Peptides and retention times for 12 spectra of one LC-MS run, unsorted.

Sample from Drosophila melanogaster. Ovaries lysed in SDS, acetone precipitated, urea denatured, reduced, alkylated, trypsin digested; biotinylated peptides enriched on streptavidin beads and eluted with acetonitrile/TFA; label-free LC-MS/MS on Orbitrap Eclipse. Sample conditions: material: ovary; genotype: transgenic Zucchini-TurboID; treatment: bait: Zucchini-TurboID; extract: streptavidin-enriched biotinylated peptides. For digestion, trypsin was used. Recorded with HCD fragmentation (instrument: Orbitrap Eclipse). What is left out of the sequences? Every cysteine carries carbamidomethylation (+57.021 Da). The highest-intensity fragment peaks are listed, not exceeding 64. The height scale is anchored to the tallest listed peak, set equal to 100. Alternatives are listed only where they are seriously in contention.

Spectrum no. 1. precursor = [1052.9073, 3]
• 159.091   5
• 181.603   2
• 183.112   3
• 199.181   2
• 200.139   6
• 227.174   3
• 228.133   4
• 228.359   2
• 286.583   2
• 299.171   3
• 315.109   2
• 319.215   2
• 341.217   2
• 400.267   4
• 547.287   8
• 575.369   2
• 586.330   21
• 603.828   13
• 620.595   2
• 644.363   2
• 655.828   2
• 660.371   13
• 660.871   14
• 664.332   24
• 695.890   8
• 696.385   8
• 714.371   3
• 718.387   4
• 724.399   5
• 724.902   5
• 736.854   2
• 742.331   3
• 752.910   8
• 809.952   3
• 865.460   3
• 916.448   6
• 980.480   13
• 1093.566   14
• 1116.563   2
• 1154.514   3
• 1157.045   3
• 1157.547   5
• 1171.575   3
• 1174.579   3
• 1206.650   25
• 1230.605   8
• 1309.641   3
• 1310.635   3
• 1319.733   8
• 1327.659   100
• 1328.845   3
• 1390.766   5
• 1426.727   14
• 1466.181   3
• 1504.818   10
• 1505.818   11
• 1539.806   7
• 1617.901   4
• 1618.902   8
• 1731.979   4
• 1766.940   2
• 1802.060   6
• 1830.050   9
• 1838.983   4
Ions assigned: 400.267: y3, 586.330: y5, 916.448: y8, 1116.563: y10, 1230.605: y12, 1327.659: y13, 664.332: y13 2+, 1426.727: y14, 1539.806: y15, 1766.940: y18, 718.387: b6, 865.460: b7, 980.480: b8, 1093.566: b9, 547.287: b9 2+, 1206.650: b10, 603.828: b10 2+, 1319.733: b11, 660.371: b11 2+, 1390.766: b12, 695.890: b12 2+, 724.399: b13 2+, 1504.818: b14, 752.910: b14 2+, 1617.901: b15, 1830.050: b17, 1309.641: y13-H2O, 1310.635: y13-NH3, 1802.060: a17, 199.181: internal IL-CO, 227.174: internal IL, 228.133: internal GGL, 299.171: internal IAGG, 341.217: internal GGLL, 660.871: b11 2+ isotope, 696.385: b12 2+ isotope, 724.902: b13 2+ isotope, 1505.818: b14 isotope
Putative peptide: RYGEVLFDILIAGGLLVPGGSISQDGEKPR, 0.99
Recorded at 89.1 min

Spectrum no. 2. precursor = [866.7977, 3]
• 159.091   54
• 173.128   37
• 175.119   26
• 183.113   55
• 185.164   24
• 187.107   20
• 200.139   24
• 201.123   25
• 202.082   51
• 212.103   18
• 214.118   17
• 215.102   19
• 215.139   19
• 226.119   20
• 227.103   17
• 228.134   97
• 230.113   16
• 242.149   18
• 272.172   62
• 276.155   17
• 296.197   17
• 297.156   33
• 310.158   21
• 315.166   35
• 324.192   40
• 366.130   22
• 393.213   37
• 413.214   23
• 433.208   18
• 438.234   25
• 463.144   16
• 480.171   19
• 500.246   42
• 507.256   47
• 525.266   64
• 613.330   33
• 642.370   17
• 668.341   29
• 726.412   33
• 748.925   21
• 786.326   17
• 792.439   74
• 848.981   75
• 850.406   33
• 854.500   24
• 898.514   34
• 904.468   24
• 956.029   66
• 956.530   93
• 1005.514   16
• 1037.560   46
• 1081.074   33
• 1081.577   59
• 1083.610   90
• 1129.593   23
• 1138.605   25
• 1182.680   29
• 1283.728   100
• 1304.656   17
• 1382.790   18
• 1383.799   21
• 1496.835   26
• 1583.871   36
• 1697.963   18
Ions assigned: 276.155: y2, 413.214: y3, 500.246: y4, 613.330: y5, 726.412: y6, 854.500: y7, 1083.610: y9, 1182.680: y10, 1283.728: y11, 642.370: y11 2+, 1382.790: y12, 1496.835: y13, 748.925: y13 2+, 1583.871: y14, 792.439: y14 2+, 848.981: y15 2+, 898.514: y16 2+, 956.029: y17 2+, 1037.560: y18 2+, 1081.074: y19 2+, 324.192: b3, 438.234: b4, 525.266: b5, 1129.593: y20-NH3 2+, 507.256: b5-H2O, 786.326: b7-NH3, 183.113: a2, 296.197: a3, 173.128: internal LS-CO, 187.107: internal DV-CO, 200.139: internal LN-CO, 201.123: internal LS, 202.082: internal NS, 212.103: internal TQ-H2O, 214.118: internal NV, 215.102: internal DV, 228.134: internal LN, 230.113: internal TQ, 297.156: internal LNS-H2O, 315.166: internal LNS, 366.130: internal SYD, 480.171: internal NSYD, 956.530: y17 2+ isotope, 1081.577: y19 2+ isotope, 1383.799: y12 isotope
Putative peptide: (-17.03)-QVLNSYDVLSNVTVTQKLLSHEK, 0.99
Recorded at 60.0 min

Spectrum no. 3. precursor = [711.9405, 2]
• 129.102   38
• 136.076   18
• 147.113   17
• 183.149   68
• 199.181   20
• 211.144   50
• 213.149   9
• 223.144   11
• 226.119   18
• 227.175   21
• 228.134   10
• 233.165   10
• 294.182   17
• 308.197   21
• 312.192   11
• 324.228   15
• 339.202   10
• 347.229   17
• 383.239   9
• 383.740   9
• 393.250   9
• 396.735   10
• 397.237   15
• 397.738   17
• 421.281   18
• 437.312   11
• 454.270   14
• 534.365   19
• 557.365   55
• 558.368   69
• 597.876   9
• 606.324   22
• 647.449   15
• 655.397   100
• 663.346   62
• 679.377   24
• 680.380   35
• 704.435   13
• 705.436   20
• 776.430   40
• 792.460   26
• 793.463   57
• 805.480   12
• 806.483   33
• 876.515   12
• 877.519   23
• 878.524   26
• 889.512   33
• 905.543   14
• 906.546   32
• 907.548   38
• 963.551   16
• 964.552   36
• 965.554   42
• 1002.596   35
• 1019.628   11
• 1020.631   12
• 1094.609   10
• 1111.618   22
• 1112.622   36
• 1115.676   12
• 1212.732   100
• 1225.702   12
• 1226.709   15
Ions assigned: 147.113: y1, 606.324: y6, 663.346: y7, 776.430: y8, 889.512: y9, 1002.596: y10, 1115.676: y11, 1212.732: y12, 655.397: y13 2+, 211.144: b2, 308.197: b3, 421.281: b4, 534.365: b5, 647.449: b6, 129.102: y1-H2O, 183.149: a2, 324.228: internal PIL, 437.312: internal PILL
Putative peptide: LPPILLIGPFGTGK, 0.99
Recorded at 74.5 min

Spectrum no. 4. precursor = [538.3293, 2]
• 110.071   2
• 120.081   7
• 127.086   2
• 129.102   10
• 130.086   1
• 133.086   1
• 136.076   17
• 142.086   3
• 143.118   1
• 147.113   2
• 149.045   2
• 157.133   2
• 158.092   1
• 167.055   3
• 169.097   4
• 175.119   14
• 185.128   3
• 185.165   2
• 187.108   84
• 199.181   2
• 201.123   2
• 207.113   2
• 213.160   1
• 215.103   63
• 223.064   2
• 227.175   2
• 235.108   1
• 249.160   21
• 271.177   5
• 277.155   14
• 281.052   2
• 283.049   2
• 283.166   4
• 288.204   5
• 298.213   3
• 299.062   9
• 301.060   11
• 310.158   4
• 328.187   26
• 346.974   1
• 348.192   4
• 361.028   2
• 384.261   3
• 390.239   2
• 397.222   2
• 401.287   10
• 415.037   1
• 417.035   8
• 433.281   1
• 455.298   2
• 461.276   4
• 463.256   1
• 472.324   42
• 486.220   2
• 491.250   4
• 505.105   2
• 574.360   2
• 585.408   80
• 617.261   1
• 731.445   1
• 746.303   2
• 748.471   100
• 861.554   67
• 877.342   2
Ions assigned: 175.119: y1, 288.204: y2, 401.287: y3, 472.324: y4, 585.408: y5, 748.471: y6, 861.554: y7, 215.103: b2, 328.187: b3, 491.250: b4, 158.092: y1-NH3, 271.177: y2-NH3, 384.261: y3-NH3, 455.298: y4-NH3, 731.445: y6-NH3, 187.108: a2, 463.256: a4, 157.133: internal IA-CO, 185.128: internal IA, 185.165: internal VL-CO, 199.181: internal LI-CO, 213.160: internal VL, 227.175: internal LI, 249.160: internal LY-CO, 277.155: internal LY, 298.213: internal IAL, 348.192: internal YIA, 390.239: internal LYI, 461.276: internal LYIA, 136.076: imm(Y)
Putative peptide: DVLYIALIR, 0.99
Recorded at 55.5 min

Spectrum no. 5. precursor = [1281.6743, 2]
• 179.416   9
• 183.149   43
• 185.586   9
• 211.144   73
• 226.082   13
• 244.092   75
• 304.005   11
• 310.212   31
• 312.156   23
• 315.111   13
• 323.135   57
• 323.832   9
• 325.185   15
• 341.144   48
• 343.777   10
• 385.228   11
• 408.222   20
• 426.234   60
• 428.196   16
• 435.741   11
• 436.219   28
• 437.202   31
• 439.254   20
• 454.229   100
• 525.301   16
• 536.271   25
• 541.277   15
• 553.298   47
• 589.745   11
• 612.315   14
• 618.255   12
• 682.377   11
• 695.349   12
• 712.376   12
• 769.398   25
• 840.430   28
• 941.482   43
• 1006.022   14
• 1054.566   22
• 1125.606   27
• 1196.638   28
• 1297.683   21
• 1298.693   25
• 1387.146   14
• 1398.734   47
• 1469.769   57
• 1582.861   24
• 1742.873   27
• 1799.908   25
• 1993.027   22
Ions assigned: 712.376: y5, 769.398: y6, 840.430: y7, 941.482: y8, 1054.566: y9, 1125.606: y10, 1196.638: y11, 1297.683: y12, 1398.734: y13, 1469.769: y14, 1582.861: y15, 1742.873: y16, 1799.908: y17, 244.092: b2, 341.144: b3, 454.229: b4, 553.298: b5, 695.349: y5-NH3, 1993.027: y19-NH3, 226.082: b2-H2O, 323.135: b3-H2O, 436.219: b4-H2O, 437.202: b4-NH3, 536.271: b5-NH3, 426.234: a4, 525.301: a5, 183.149: internal PL-CO, 211.144: internal PL, 310.212: internal PLV, 325.185: internal NPL, 428.196: internal PLGC, 541.277: internal PLGCL, 612.315: internal PLGCLA, 1298.693: y12 isotope
Putative peptide: ENPLVPLGCLATTAALTAGLYNFR, 0.99
Recorded at 89.3 min

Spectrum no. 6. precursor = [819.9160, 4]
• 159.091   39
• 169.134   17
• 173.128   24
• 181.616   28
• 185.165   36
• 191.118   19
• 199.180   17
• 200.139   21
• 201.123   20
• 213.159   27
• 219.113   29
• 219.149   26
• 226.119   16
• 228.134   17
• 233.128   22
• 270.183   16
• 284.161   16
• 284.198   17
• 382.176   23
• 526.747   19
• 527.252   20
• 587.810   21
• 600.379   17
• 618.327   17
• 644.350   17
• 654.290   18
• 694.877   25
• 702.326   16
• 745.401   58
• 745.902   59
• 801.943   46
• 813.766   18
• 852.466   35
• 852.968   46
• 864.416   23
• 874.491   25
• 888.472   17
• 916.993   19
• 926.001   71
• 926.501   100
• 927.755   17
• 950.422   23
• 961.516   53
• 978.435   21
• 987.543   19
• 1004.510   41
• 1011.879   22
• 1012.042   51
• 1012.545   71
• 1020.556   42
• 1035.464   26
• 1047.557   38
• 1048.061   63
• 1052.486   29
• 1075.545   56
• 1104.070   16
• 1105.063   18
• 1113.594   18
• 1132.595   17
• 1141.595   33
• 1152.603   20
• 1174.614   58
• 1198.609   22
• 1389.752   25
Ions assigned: 1004.510: y9, 1075.545: y10, 1174.614: y11, 587.810: y11 2+, 644.350: y12 2+, 694.877: y13 2+, 745.401: y14 2+, 801.943: y15 2+, 852.466: y16 2+, 926.001: y17 2+, 961.516: y18 2+, 1012.042: y19 2+, 1047.557: y20 2+, 1141.595: y22 2+, 219.113: b2, 382.176: b3, 654.290: b6, 864.416: b8, 1052.486: b10, 916.993: y17-H2O 2+, 1104.070: y21-H2O 2+, 1132.595: y22-H2O 2+, 1198.609: y23-NH3 2+, 978.435: b9-NH3, 1035.464: b10-NH3, 191.118: a2, 185.165: internal LV-CO, 213.159: internal LV, 284.198: internal LVA, 745.902: y14 2+ isotope, 852.968: y16 2+ isotope, 926.501: y17 2+ isotope, 1012.545: y19 2+ isotope, 1048.061: y20 2+ isotope
Putative peptide: FAYNTGPLMGMATAFTLTTLVATNARGKDDK, 0.99
Recorded at 84.9 min

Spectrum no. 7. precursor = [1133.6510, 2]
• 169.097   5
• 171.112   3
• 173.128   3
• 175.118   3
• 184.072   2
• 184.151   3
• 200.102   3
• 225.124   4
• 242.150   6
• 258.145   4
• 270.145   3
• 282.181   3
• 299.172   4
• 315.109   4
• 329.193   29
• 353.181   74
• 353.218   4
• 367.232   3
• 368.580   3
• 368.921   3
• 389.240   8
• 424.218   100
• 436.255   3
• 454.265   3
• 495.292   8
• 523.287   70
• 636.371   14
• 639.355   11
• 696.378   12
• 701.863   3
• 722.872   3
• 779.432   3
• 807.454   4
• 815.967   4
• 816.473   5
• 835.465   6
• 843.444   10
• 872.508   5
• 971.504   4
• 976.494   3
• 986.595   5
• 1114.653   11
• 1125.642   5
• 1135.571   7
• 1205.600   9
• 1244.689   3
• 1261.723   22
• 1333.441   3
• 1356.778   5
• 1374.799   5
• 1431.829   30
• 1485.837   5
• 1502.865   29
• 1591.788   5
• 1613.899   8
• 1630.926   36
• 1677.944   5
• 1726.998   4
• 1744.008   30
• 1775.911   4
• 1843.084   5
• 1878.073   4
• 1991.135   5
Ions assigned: 389.240: y3, 986.595: y8, 1114.653: y9, 1261.723: y10, 1374.799: y11, 1431.829: y12, 1502.865: y13, 1630.926: y14, 815.967: y14 2+, 1744.008: y15, 872.508: y15 2+, 1843.084: y16, 225.124: b2, 353.181: b3, 424.218: b4, 523.287: b5, 636.371: b6, 835.465: b8, 1677.944: b15, 1878.073: b17, 1991.135: b18, 258.145: y2-H2O, 1244.689: y10-NH3, 1485.837: y13-NH3, 1613.899: y14-NH3, 807.454: y14-NH3 2+, 1726.998: y15-NH3, 495.292: a5, 171.112: internal AV, 200.102: internal QA, 242.150: internal IQ, 299.172: internal QAV, 816.473: y14 2+ isotope
Putative peptide: (-17.03)-QIQAVIQAGIFQQLRTVLEK, 0.99
Recorded at 94.5 min

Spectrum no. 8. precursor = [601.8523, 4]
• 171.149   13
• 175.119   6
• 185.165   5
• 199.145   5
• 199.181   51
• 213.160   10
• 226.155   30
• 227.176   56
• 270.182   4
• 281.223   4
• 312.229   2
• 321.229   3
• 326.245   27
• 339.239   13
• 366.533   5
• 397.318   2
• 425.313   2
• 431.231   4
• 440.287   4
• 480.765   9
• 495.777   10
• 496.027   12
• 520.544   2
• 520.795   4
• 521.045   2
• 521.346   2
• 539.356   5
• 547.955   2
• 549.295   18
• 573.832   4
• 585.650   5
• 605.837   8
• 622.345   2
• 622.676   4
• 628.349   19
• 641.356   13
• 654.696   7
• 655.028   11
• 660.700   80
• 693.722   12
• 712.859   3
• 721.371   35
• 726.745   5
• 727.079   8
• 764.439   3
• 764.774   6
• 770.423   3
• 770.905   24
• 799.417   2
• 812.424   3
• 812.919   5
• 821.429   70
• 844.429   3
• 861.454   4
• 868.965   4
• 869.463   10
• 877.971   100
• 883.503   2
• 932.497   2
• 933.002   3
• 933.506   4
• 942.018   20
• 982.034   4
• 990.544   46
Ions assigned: 175.119: y1, 861.454: y7, 431.231: y7 2+, 480.765: y8 2+, 549.295: y9 2+, 366.533: y9 3+, 605.837: y10 2+, 641.356: y11 2+, 721.371: y12 2+, 770.905: y13 2+, 821.429: y14 2+, 547.955: y14 3+, 877.971: y15 2+, 585.650: y15 3+, 942.018: y16 2+, 628.349: y16 3+, 990.544: y17 2+, 660.700: y17 3+, 693.722: y18 3+, 520.544: y18 4+, 726.745: y19 3+, 764.439: y20 3+, 227.176: b2, 326.245: b3, 425.313: b4, 844.429: y7-NH3, 712.859: y12-NH3 2+, 812.424: y14-H2O 2+, 812.919: y14-NH3 2+, 868.965: y15-H2O 2+, 869.463: y15-NH3 2+, 933.506: y16-NH3 2+, 982.034: y17-NH3 2+, 199.181: a2, 397.318: a4, 171.149: internal VV-CO, 185.165: internal LV-CO, 199.145: internal VV, 213.160: internal LV, 226.155: internal PK, 312.229: internal LVV, 339.239: internal PKL, 440.287: internal PKLT, 539.356: internal PKLTV, 520.795: y18 4+ isotope, 521.045: y18 4+ 2nd isotope, 727.079: y19 3+ isotope, 764.774: y20 3+ isotope
Putative peptide: LLVVPKLTVCALHVTQTARER, 0.99
Recorded at 41.9 min

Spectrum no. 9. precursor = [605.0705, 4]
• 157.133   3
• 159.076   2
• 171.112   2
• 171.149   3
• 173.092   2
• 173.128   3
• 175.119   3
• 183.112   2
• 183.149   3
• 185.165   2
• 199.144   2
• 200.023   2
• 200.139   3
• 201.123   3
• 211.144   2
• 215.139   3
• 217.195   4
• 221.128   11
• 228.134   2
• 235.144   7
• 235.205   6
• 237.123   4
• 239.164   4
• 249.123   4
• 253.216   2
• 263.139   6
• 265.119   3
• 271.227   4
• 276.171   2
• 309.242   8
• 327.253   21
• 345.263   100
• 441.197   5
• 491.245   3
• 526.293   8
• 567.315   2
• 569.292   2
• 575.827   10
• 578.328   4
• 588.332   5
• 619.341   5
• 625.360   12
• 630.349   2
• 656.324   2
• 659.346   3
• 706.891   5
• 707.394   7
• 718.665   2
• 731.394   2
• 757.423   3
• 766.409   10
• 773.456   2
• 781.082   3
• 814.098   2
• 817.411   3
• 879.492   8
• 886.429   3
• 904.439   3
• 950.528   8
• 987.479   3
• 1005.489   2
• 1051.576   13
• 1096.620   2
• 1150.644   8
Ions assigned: 491.245: y4, 619.341: y5, 766.409: y6, 879.492: y7, 950.528: y8, 1051.576: y9, 526.293: y9 2+, 1150.644: y10, 575.827: y10 2+, 625.360: y11 2+, 706.891: y12 2+, 757.423: y13 2+, 249.123: b2, 817.411: b7, 904.439: b8, 1005.489: b9, 173.092: y3-H2O 2+, 237.123: y4-H2O 2+, 567.315: y10-NH3 2+, 886.429: b8-H2O, 987.479: b9-H2O, 221.128: a2, 441.197: internal PLDD, 707.394: y12 2+ isotope
Putative peptide: TFKPLDDSTYVVTALFKQTDK, 0.99
Recorded at 58.5 min

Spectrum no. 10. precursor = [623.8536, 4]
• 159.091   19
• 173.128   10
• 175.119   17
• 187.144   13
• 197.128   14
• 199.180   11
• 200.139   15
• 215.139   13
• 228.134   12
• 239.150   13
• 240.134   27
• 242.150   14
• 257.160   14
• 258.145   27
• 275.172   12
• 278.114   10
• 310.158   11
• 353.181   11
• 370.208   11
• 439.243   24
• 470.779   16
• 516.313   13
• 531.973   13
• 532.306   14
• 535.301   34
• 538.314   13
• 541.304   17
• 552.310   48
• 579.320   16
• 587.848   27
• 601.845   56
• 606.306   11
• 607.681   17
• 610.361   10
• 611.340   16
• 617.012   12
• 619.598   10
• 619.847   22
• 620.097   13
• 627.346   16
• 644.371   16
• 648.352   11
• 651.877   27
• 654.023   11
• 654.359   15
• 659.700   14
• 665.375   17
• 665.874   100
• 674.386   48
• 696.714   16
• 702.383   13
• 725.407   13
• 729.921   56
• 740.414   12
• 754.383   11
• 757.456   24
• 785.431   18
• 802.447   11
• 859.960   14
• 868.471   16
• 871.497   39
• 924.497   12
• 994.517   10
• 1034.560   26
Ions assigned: 275.172: y2, 516.313: y4, 644.371: y5, 757.456: y6, 871.497: y7, 1034.560: y8, 258.145: b4 2+, 470.779: b8 2+, 552.310: b9 2+, 601.845: b10 2+, 665.874: b11 2+, 729.921: b12 2+, 541.304: b13 3+, 868.471: b14 2+, 579.320: b14 3+, 617.012: b15 3+, 659.700: b16 3+, 702.383: b17 3+, 257.160: y2-H2O, 627.346: y5-NH3, 924.497: y15-NH3 2+, 610.361: b5-H2O, 611.340: b5-NH3, 802.447: b13-H2O 2+, 859.960: b14-NH3 2+, 619.598: precursor-NH3 4+, 200.139: internal VQ-CO, 228.134: internal VQ, 242.150: internal IQ, 278.114: internal YN, 370.208: internal LQQ, 619.847: precursor-NH3 4+ isotope, 620.097: precursor-NH3 4+ 2nd isotope
Putative peptide: AMRRLIQAYVQKYNLQQLQK, 0.99
Recorded at 29.3 min

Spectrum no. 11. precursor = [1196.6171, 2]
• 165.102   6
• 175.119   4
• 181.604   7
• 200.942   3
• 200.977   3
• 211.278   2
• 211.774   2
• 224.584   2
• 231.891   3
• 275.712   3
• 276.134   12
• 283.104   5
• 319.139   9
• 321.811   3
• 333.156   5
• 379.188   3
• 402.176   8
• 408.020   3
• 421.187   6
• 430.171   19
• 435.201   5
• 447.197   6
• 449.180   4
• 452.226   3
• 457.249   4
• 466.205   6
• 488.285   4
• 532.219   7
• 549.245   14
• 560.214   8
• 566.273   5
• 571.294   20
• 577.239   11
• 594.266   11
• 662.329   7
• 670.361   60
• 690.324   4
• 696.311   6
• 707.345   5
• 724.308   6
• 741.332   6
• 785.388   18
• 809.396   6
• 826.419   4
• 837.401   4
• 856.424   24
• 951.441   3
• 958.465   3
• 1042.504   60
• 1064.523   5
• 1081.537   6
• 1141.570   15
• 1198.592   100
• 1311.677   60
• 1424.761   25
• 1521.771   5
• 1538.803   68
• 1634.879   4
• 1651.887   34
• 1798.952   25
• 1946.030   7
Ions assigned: 175.119: y1, 457.249: y5, 571.294: y7, 670.361: y8, 785.388: y9, 856.424: y10, 1042.504: y11, 1141.570: y12, 1198.592: y13, 1311.677: y14, 1424.761: y15, 1538.803: y16, 1651.887: y17, 1798.952: y18, 1946.030: y19, 276.134: b2, 333.156: b3, 447.197: b4, 594.266: b5, 741.332: b6, 1081.537: b9, 1521.771: y16-NH3, 430.171: b4-NH3, 577.239: b5-NH3, 724.308: b6-NH3, 951.441: b8-NH3, 1064.523: b9-NH3, 566.273: a5, 319.139: internal GNF, 466.205: internal GNFF, 488.285: internal FINL
Putative peptide: FQGNFFINLLGVWADVGGGGPAR, 0.99
Recorded at 102.2 min

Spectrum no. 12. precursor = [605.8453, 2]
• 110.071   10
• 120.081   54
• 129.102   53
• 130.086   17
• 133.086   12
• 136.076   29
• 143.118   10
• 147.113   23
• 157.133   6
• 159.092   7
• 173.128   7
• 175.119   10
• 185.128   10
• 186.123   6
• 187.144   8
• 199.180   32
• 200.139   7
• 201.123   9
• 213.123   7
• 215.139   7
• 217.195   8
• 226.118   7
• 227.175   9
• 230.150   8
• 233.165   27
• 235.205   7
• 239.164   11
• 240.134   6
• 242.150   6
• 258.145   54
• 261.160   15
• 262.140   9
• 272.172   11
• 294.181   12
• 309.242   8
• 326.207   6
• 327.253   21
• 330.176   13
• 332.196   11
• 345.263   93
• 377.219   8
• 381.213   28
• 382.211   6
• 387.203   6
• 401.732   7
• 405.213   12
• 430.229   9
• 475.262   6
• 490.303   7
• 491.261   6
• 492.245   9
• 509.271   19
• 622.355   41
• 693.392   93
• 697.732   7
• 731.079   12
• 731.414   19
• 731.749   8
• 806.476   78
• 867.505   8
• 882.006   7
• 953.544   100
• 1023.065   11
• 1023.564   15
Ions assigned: 147.113: y1, 294.181: y2, 381.213: y3, 509.271: y4, 622.355: y5, 693.392: y6, 806.476: y7, 953.544: y8, 258.145: b3, 405.213: b4, 129.102: y1-H2O, 130.086: y1-NH3, 491.261: y4-H2O, 492.245: y4-NH3, 240.134: b3-H2O, 387.203: b4-H2O, 230.150: a3, 377.219: a4, 157.133: internal LA-CO, 185.128: internal LA, 233.165: internal IF-CO, 242.150: internal LQ, 261.160: internal IF, 332.196: internal FLA, 120.081: imm(F)
Putative peptide: SGIFLALQSFK, 0.99
Recorded at 58.9 min